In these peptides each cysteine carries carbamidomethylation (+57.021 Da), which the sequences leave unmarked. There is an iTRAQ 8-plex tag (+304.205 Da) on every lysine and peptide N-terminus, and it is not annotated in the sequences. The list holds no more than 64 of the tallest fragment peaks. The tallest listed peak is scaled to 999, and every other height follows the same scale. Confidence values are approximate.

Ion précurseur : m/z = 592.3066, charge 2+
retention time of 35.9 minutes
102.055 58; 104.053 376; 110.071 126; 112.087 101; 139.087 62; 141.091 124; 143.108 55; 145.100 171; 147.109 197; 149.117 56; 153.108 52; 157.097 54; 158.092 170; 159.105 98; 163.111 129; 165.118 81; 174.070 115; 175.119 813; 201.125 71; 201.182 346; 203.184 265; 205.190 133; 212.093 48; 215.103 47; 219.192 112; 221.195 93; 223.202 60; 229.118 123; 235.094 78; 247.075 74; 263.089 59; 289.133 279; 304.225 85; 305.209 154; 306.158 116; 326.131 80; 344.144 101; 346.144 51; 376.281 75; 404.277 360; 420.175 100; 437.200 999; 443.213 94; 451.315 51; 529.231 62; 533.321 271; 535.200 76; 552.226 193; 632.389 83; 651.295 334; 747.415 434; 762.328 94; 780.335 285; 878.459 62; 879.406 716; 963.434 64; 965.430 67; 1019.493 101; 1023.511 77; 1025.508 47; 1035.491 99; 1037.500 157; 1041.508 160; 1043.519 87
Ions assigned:
m/z 437.200: y3
m/z 175.119: y1
m/z 747.415: b4
m/z 104.053: Imm-M
m/z 404.277: b1
m/z 651.295: y5
m/z 780.335: y6
m/z 289.133: y2-NH3
m/z 533.321: b2
m/z 552.226: y4
m/z 158.092: y1-NH3
m/z 229.118: internal EV
m/z 306.158: y2
m/z 112.087: Imm-R-NH3
m/z 344.144: internal EVD
m/z 420.175: y3-NH3
m/z 762.328: y6-H2O
m/z 632.389: b3
m/z 326.131: internal EVD-H2O
m/z 235.094: internal MM-CO
m/z 535.200: y4-NH3
m/z 376.281: a1
m/z 247.075: internal DM
m/z 201.125: internal EV-CO
m/z 878.459: b5
m/z 263.089: internal MM
m/z 102.055: Imm-E
m/z 346.144: internal VDM
m/z 215.103: internal VD
Candidates:
- VEVDMMR	99%
Formula: C42[13C]7H86N13[15N]O15S2; Error: -4.8 ppm; Backbone bonds with an ion: 6 of 6; Measured neutral mass: 1182.599 Da; Residues the ladder does not order: none

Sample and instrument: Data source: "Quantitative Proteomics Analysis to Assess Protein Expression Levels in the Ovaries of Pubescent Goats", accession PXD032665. Species: Capra hircus. Experimental condition: strain: Anhui white goat; material: ovary; itraq mix: prepubertal and pubertal ovaries. The proteins were cleaved with trypsin. The data come from Q Exactive HF.